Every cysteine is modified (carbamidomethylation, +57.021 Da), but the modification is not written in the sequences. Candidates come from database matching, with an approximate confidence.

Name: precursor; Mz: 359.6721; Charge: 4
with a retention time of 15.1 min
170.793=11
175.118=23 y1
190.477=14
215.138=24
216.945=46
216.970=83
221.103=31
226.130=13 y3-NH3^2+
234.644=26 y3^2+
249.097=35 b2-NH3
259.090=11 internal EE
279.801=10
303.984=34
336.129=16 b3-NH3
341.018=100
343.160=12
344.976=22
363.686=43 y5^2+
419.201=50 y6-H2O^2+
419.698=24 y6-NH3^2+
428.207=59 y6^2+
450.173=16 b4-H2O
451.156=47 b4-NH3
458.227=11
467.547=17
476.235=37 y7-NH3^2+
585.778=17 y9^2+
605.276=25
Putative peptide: QHSDLEEEHRR
ID confidence: 0.99
Other candidates: none in contention
Mods: none
Share of listed intensity explained: 49%
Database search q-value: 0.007
Protein match: Golgi integral membrane protein 4 (GOLIM4, E1BAB5)
Species: Bos taurus

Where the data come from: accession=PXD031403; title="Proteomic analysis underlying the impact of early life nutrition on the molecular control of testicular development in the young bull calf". This one is from Bos taurus. The peptides result from digestion with trypsin. Fragmentation: HCD; instrument: Q Exactive.